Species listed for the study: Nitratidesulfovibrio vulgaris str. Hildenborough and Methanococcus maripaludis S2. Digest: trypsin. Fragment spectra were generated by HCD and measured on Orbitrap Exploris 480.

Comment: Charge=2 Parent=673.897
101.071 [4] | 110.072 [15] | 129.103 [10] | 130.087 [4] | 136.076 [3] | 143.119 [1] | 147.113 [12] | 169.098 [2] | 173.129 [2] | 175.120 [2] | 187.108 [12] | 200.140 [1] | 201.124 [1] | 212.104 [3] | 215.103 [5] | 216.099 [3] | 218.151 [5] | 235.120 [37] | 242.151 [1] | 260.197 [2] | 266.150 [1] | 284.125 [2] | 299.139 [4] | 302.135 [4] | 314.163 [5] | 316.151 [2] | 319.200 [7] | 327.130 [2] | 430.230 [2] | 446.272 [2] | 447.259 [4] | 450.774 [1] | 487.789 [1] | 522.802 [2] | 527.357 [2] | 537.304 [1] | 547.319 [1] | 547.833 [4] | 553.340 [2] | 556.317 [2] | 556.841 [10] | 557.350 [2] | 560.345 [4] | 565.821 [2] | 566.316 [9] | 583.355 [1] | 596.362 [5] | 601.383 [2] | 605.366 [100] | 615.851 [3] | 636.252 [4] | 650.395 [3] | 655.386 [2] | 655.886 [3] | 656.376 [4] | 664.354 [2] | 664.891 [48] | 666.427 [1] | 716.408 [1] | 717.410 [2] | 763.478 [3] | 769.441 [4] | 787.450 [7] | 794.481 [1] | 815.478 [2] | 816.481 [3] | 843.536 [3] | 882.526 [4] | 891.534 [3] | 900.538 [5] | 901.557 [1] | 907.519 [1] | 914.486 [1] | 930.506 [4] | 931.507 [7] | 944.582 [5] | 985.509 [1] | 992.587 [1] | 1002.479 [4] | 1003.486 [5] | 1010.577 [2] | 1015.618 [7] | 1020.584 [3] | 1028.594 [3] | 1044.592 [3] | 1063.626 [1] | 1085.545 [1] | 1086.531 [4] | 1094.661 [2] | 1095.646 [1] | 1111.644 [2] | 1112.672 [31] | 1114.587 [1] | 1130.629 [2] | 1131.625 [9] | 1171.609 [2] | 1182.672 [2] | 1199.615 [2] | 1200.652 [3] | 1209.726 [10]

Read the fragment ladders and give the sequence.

The precursor, m/z 673.897 with charge state 2+, has neutral mass 1345.779 Da.

Series: y; read from: C-terminus; start: water plus a proton (19.018):
y1 147.113: +128.095 = K
y2 218.151: +71.038 = A
y3 319.200: +101.049 = T
y4 447.259: +128.059 = Q
y5 560.345: +113.086 = L/I
y 843.536: +283.191 = an unassigned stretch
y 944.582: +101.046 = T
y 1015.618: +71.036 = A
y 1112.672: +97.054 = P
y 1209.726: +97.054 = P
Gap from the last y ion to MH+: 137.06 = H

From the N-terminus, the b series, with one proton (1.007) as its origin:
b2 235.120: +234.113 = a gap (could be A + Y, or F + S, or H + P, in either order)
b 787.450: +552.330 = an unassigned stretch
b 900.538: +113.088 = L/I
b 1028.594: +128.056 = Q
Spacing between the final b ion and MH+ minus water: 300.18 = an unassigned stretch

Together the steps give HPPAT(283.191 Da)LQTAK, with each open stretch written as its mass. Mass does not tell L from I, so L stands for either.

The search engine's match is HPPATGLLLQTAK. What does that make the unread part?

GLL accounts for the 283.191 gap (calc. 283.190).
Whole peptide: calculated 1345.772 Da, measured 1345.779.

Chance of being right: 99%
Ions assigned: y1+ (147.11), y2+ (218.15), y3+ (319.20), y4+ (447.26), y5+ (560.35), y8+ (843.54), y9+ (944.58), y10+ (1015.62), y11+ (1112.67), y11++ (556.84), y12+ (1209.73), y12++ (605.37), b2+ (235.12), b8+ (787.45), b9+ (900.54), b9++ (450.77), b10+ (1028.59), y1-H2O+ (129.10), y1-NH3+ (130.09), y2-H2O+ (200.14), y2-NH3+ (201.12), y4-NH3+ (430.23), y11-H2O+ (1094.66), y11-NH3+ (1095.65), y11-H2O++ (547.83), y12-H2O++ (596.36), b3-H2O+ (314.16), b8-H2O+ (769.44), b9-H2O+ (882.53), b10-H2O+ (1010.58), b11-H2O++ (556.32), b12-H2O+ (1182.67), p-H2O++ (664.89), int(PA) (169.10), int(LQ) (242.15), int(PPA) (266.15), int(PPATGL) (537.30), int(PATGLL) (553.34), Imm-Q (101.07), Imm-H (110.07)